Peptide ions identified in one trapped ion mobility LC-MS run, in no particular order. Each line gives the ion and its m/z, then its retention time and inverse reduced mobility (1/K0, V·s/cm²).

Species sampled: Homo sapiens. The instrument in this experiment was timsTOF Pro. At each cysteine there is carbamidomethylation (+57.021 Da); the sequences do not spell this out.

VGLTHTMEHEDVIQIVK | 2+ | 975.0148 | 31.4 min | 1.203
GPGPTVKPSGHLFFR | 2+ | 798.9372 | 26.9 min | 1.058
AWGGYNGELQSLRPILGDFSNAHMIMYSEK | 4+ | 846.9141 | 50.6 min | 1.098
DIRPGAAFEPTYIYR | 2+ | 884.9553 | 37.0 min | 1.116
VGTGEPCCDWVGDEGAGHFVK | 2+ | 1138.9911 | 32.1 min | 1.204
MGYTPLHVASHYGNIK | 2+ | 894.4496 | 26.3 min | 1.171
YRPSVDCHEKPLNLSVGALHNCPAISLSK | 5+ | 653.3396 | 32.7 min | 0.974
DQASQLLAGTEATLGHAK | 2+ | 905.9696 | 37.3 min | 1.215
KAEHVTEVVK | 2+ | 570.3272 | 7.7 min | 0.898
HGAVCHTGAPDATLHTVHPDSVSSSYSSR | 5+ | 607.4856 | 20.7 min | 0.891
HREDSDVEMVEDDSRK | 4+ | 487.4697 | 16.5 min | 0.791
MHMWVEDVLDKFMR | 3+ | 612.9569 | 54.3 min | 0.887
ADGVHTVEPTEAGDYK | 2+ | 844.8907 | 20.7 min | 1.091
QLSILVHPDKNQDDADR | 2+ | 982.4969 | 23.8 min | 1.139
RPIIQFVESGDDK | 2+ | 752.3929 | 29.7 min | 1.005
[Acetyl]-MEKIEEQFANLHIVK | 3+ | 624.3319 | 48.8 min | 0.896
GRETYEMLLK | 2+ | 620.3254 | 27.3 min | 0.908
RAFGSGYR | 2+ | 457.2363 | 12.6 min | 0.808
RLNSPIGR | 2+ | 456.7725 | 14.9 min | 0.804
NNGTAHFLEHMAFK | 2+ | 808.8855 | 29.3 min | 1.087
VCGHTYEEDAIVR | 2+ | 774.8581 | 21.0 min | 1.052
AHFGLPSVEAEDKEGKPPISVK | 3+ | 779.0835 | 29.9 min | 1.009
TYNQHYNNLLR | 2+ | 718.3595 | 21.4 min | 1.004
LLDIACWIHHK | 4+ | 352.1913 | 37.3 min | 0.701
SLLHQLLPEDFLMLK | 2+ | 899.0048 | 53.2 min | 1.149
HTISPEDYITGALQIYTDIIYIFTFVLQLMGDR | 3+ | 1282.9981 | 59.0 min | 1.174
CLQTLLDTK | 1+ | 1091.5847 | 31.0 min | 1.228
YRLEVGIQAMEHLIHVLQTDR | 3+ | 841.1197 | 52.7 min | 1.052
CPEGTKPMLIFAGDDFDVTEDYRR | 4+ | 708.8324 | 42.0 min | 0.975
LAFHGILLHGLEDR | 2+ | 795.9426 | 36.4 min | 1.122
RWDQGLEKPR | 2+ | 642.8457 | 16.9 min | 0.982
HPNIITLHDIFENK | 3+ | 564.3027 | 36.4 min | 0.855
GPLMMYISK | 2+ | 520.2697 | 34.6 min | 0.853
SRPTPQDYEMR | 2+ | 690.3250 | 17.8 min | 0.951